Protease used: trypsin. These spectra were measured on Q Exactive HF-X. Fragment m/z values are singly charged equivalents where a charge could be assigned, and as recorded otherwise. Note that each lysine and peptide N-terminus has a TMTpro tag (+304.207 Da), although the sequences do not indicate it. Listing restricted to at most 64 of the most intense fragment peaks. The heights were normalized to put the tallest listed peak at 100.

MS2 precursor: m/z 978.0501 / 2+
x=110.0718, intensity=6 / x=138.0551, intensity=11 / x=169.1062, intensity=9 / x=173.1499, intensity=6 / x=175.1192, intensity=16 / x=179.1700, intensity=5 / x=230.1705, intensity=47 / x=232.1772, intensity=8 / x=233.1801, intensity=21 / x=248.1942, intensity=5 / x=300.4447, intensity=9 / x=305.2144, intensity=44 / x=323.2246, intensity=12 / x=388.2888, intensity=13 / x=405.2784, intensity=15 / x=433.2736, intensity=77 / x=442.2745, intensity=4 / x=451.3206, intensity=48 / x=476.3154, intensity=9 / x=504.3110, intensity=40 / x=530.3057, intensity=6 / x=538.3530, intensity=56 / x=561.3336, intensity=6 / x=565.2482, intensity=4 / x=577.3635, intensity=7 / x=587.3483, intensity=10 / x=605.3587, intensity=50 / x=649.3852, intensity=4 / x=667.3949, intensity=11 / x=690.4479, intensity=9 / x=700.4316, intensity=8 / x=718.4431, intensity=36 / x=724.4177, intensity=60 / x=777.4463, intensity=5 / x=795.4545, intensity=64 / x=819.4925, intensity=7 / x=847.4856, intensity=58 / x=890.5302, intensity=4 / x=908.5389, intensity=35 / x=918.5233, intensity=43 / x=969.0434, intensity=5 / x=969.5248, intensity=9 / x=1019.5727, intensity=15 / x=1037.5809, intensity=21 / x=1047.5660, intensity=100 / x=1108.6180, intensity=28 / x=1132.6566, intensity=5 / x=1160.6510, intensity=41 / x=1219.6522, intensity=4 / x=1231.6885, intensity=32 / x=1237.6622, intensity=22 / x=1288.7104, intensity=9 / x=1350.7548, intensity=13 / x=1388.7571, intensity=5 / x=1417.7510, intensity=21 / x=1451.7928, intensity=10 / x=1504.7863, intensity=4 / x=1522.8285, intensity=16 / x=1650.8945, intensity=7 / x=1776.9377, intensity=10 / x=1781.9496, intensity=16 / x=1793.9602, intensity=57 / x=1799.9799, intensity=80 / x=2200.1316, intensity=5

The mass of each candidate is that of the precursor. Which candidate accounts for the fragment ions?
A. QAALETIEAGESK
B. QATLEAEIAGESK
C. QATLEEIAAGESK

Choice B (QATLEAEIAGESK).

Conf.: confident, 99%
Peak identities: [(451.3206, "y1"), (538.3530, "y2"), (667.3949, "y3"), (724.4177, "y4"), (795.4545, "y5"), (908.5389, "y6"), (1037.5809, "y7"), (1108.6180, "y8"), (1237.6622, "y9"), (1350.7548, "y10"), (1451.7928, "y11"), (1522.8285, "y12"), (433.2736, "b1"), (504.3110, "b2"), (605.3587, "b3"), (718.4431, "b4"), (847.4856, "b5"), (918.5233, "b6"), (1047.5660, "b7"), (1160.6510, "b8"), (1231.6885, "b9"), (1288.7104, "b10"), (1417.7510, "b11"), (1504.7863, "b12"), (649.3852, "y3-H2O"), (777.4463, "y5-H2O"), (890.5302, "y6-H2O"), (1019.5727, "y7-H2O"), (1219.6522, "y9-H2O"), (587.3483, "b3-H2O"), (700.4316, "b4-H2O"), (405.2784, "a1"), (476.3154, "a2"), (577.3635, "a3"), (690.4479, "a4"), (819.4925, "a5"), (1132.6566, "a8"), (969.0434, "p-H2O 2+"), (305.2144, "cleaved tag")]